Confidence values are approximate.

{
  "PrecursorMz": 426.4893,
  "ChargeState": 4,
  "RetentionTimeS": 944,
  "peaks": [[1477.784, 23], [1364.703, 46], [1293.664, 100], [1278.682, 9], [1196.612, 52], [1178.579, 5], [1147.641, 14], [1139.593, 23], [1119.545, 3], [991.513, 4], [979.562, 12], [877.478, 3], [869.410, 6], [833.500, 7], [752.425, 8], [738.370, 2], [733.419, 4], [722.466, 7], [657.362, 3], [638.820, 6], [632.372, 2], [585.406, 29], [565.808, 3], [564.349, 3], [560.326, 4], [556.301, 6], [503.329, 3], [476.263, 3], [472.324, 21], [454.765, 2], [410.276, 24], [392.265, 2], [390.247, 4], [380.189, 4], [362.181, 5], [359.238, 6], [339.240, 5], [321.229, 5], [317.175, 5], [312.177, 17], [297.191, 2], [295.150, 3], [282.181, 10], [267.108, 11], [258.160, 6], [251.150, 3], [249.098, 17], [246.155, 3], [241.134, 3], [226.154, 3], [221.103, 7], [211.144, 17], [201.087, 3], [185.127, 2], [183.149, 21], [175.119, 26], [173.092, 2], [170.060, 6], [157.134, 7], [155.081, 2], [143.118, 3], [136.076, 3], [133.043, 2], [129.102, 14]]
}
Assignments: 175.119: y1, 312.177: y2, 556.301: y4, 752.425: y6, 454.765: y7²⁺, 979.562: y8, 1139.593: y9, 1196.612: y10, 1293.664: y11, 1364.703: y12, 1477.784: y13, 226.154: b2, 339.240: b3, 410.276: b4, 564.349: b6, 476.263: b9²⁺, 1147.641: b11, 1278.682: b12, 295.150: y2-NH3, 638.820: y11-NH3²⁺, 321.229: b3-H2O, 392.265: b4-H2O, 565.808: b11-NH3²⁺, 155.081: int(PG), 157.134: int(LA-CO), 183.149: int(PL-CO), 185.127: int(LA), 211.144: int(PL), 251.150: int(IH), 282.181: int(PLA), 133.043: immonium C(cam)
Putative IDs:
1. KPLAPGC(cam)ARPVMIHR | confident, 99%
Modifications: carbamidomethylation on C7; Molecular formula: C74H127N25O17S2; Precursor error: -0.1 ppm; Taxon: Sordaria macrospora; Neutral mass: 1701.928 Da; Order not shown by the fragments: K1-P2, P10-V11

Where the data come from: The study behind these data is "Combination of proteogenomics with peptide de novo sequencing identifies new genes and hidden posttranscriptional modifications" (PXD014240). Biological source: Sordaria macrospora. Experimental condition: strain: R19027 (wild type); genotype: wild type; genome: PRJNA391581; material: mycelium; time: 7 days; medium: BMM liquid medium; method: trypsin digestion, pH 8. Digestion of the proteins employed trypsin.